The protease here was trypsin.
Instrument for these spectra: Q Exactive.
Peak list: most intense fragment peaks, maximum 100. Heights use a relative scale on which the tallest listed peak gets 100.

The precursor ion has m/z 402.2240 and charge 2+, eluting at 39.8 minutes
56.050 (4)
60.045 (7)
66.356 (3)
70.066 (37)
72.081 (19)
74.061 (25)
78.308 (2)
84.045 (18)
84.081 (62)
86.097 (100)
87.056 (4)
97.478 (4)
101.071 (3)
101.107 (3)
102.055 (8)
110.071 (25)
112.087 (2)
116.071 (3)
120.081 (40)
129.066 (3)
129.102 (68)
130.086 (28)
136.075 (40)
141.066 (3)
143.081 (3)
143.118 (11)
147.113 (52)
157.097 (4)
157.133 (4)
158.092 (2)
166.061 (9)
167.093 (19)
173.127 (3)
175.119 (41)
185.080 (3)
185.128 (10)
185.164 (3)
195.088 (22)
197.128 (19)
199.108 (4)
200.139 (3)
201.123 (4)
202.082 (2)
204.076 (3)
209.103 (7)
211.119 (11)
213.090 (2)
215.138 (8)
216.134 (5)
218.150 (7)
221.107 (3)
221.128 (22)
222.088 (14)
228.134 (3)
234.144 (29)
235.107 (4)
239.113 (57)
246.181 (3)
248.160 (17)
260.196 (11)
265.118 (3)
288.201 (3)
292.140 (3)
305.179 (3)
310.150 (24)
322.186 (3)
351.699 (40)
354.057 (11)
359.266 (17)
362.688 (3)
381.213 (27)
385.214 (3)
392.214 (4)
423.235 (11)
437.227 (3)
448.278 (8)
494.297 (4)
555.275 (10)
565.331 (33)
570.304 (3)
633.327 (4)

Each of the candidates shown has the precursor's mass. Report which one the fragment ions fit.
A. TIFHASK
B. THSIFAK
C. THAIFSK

C, namely THAIFSK.

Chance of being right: 0.99
Assigned peaks: 147.113 -> y1 | 234.144 -> y2 | 381.213 -> y3 | 494.297 -> y4 | 565.331 -> y5 | 351.699 -> y6²⁺ | 239.113 -> b2 | 310.150 -> b3 | 423.235 -> b4 | 570.304 -> b5 | 129.102 -> y1-H2O | 130.086 -> y1-NH3 | 216.134 -> y2-H2O | 292.140 -> b3-H2O | 74.061 -> a1 | 211.119 -> a2 | 157.133 -> int AI-CO | 185.128 -> int AI | 209.103 -> int HA | 235.107 -> int FS | 322.186 -> int HAI | 60.045 -> imm(S) | 84.081 -> imm(K-NH3) | 86.097 -> imm(L/I) | 101.107 -> imm(K) | 110.071 -> imm(H) | 120.081 -> imm(F)